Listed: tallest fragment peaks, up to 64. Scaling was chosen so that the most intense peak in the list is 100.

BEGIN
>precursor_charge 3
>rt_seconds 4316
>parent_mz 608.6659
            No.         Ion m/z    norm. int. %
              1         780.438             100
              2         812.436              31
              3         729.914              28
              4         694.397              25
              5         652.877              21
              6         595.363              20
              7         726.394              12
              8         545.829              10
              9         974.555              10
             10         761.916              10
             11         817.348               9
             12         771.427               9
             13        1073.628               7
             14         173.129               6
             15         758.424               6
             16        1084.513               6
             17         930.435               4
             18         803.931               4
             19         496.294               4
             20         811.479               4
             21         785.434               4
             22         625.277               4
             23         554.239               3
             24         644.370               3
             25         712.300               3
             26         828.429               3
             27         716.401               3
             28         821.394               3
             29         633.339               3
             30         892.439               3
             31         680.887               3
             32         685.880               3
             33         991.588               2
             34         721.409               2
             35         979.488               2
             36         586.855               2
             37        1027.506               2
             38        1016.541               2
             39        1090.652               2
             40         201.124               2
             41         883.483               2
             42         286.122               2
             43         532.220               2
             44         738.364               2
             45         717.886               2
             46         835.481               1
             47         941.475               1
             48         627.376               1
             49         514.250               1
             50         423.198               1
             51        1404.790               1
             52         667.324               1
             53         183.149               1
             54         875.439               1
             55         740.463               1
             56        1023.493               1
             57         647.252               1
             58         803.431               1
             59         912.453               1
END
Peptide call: TVTAM(+15.99)DVVYALKRQGR - probable, 90%
Elemental formula: C78H134N24O24S; Calculated monoisotopic mass: 1822.9724 Da; Matched intensity: 74%; Cleavages seen: 7 of 15; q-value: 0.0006; Order taken from the database: T1-V2, Y9-R16
Annotation: 780.438 = y14-CH4SO++; 812.436 = y14++; 729.914 = y13-CH4SO++; 694.397 = y12-CH4SO++; 652.877 = y11++; 595.363 = y10++; 726.394 = y12++; 545.829 = y9++; 974.555 = y8-NH3; 761.916 = y13++; 1073.628 = y9-NH3; 173.129 = a2; 803.931 = y14-NH3++; 496.294 = y8++; 991.588 = y8; 586.855 = y10-NH3++; 1090.652 = y9; 201.124 = b2; 717.886 = y12-NH3++; 627.376 = y5-NH3; 803.431 = y14-H2O++

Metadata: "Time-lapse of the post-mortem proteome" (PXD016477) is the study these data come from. The sample is from Mus musculus. Conditions of this sample: strain: CBB6F1; material: mandible (dentary); genotype: wild type; treatment: post-mortem at 21 °C; time: 24 h post-mortem. The protein sample was treated with trypsin for digestion. The mass spectrometer was Q Exactive.